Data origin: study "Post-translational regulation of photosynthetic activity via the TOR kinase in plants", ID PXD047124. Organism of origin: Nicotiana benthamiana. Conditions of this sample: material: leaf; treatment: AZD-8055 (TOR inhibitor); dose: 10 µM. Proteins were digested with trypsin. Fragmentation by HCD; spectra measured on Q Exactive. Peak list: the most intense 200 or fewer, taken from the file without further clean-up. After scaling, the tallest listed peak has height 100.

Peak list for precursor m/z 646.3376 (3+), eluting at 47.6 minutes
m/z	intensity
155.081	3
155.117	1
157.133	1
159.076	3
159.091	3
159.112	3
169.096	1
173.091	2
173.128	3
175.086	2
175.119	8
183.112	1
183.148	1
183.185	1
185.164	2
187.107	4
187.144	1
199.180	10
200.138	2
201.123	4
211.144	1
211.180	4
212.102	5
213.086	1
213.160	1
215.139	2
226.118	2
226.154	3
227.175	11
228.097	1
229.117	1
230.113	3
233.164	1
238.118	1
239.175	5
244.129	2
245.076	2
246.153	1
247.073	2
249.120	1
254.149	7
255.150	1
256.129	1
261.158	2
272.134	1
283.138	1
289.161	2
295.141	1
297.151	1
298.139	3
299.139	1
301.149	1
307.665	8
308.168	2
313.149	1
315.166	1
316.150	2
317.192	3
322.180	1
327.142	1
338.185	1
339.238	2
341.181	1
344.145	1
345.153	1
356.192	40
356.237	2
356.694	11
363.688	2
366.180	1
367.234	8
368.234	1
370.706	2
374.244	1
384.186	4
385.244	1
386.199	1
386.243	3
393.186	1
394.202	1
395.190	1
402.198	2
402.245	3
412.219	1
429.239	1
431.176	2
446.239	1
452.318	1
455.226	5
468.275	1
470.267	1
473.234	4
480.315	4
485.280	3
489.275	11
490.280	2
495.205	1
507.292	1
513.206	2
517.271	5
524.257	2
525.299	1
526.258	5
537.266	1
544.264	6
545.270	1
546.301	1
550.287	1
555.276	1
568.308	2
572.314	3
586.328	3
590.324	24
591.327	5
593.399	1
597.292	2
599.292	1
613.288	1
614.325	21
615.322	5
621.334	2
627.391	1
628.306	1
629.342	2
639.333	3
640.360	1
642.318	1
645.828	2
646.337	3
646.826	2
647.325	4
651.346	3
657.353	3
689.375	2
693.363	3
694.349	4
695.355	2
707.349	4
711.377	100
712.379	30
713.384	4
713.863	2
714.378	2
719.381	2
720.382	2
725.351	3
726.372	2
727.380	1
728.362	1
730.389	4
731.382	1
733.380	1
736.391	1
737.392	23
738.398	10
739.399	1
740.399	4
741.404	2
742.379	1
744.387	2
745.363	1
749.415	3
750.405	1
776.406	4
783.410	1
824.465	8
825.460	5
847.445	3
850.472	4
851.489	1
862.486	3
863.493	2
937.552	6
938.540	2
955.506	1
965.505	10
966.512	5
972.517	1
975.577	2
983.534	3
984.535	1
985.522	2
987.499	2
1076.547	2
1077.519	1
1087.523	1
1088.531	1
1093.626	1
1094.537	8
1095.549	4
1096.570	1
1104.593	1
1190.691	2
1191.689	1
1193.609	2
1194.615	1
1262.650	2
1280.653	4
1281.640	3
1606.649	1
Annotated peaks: 175.12 -> y1, 289.16 -> y2, 402.25 -> y3, 489.28 -> y4, 590.32 -> y5, 737.39 -> y6, 850.47 -> y7, 965.51 -> y8, 1094.54 -> y9, 1193.61 -> y10, 1280.65 -> y11, 159.08 -> b2, 230.11 -> b3, 301.15 -> b4, 402.20 -> b5, 473.23 -> b6, 544.26 -> b7, 657.35 -> b8, 744.39 -> b9, 1087.52 -> b12, 272.13 -> y2-NH3, 572.31 -> y5-H2O, 719.38 -> y6-H2O, 1077.52 -> y9-NH3, 212.10 -> b3-H2O, 283.14 -> b4-H2O, 384.19 -> b5-H2O, 455.23 -> b6-H2O, 526.26 -> b7-H2O, 726.37 -> b9-H2O, 646.34 -> precursor+++, 226.12 -> int(AAT-H2O), 244.13 -> int(AAT), 298.14 -> int(SVE-H2O), 315.17 -> int(SLN), 316.15 -> int(SVE), 344.15 -> int(VED), 431.18 -> int(SVED), 299.14 -> int(SVE-H2O) 13C, 490.28 -> y4 13C, 545.27 -> b7 13C, 591.33 -> y5 13C, 727.38 -> b9-H2O 13C, 738.40 -> y6 13C, 739.40 -> y6 13C2, 966.51 -> y8 13C, 1088.53 -> b12 13C, 1095.55 -> y9 13C, 1194.62 -> y10 13C
Suggested sequence: ASAATAAISVEDLFTSLNR, 0.99
Chemical formula: C83H137N23O30
Theoretical neutral mass: 1935.9902 Da
Precursor error: +0.4 ppm
Bond coverage: 17 of 18
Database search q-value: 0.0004
Protein: Signal recognition particle subunit SRP72 (LOC107818904, A0A1S4CH48)
Residues: 11-29